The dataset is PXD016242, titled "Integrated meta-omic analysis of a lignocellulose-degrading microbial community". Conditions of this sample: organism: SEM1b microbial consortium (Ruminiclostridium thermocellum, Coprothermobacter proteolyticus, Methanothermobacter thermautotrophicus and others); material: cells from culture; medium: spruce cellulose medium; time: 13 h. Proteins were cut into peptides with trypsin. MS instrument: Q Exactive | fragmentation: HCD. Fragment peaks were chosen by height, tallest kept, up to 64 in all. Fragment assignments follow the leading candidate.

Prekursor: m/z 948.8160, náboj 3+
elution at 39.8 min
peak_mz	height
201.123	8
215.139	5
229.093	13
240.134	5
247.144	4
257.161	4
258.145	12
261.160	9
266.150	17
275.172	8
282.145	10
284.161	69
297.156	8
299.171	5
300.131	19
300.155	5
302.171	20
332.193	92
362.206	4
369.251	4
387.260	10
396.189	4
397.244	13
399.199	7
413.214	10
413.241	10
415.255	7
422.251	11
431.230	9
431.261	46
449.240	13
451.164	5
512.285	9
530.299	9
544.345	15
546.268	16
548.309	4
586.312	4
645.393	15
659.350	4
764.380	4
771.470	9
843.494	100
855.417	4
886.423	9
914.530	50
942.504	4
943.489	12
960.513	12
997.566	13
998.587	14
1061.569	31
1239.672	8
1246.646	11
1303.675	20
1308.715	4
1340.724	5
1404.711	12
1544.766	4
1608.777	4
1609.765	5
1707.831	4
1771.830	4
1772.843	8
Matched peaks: y2 = 275.17, y3 = 332.19, y4 = 431.26, y5 = 544.35, y6 = 645.39, y8 = 843.49, y8^2+ = 422.25, y9 = 914.53, y10 = 1061.57, y12 = 1246.65, y13 = 1303.68, y14 = 1404.71, y16 = 1608.78, y17 = 1771.83, y17^2+ = 886.42, b2 = 201.12, b3 = 302.17, b4 = 415.26, b9 = 960.51, y2-H2O = 257.16, y2-NH3 = 258.15, y8-H2O^2+ = 413.24, y10-CH4SO = 997.57, y11-H2O^2+ = 586.31, y13-CH4SO = 1239.67, y14-CH4SO = 1340.72, y16-CH4SO = 1544.77, y17-CH4SO = 1707.83, b3-H2O = 284.16, b4-H2O = 397.24, b9-H2O = 942.50, b9-NH3 = 943.49, a4 = 387.26, internal TI = 215.14, internal NN = 229.09, internal FV = 247.14, internal IF = 261.16, internal PTT-H2O = 282.15, internal NAI = 299.17, internal NNA = 300.13, internal PTT = 300.16, internal TIF = 362.21, internal VNNA = 399.20, internal NNAI = 413.21, internal STIF = 449.24, y17 isotope = 1772.84
Possible peptides:
- ISTIFVNNAIYGM(+15.99)TGGQM(+15.99)APTTLVGQK | 99%
PTMs: oxidation on M13 and oxidation on M18
Theoretical neutral mass: 2843.4198 Da
Precursor error: +2.3 ppm
Matched intensity: 85%
Cleavages seen: 17 of 26
Protein match: 2-oxoglutarate ferredoxin oxidoreductase subunit beta (SAMN05660923_01079, A0A1H2VCW9)
Neutral mass: 2843.426 Da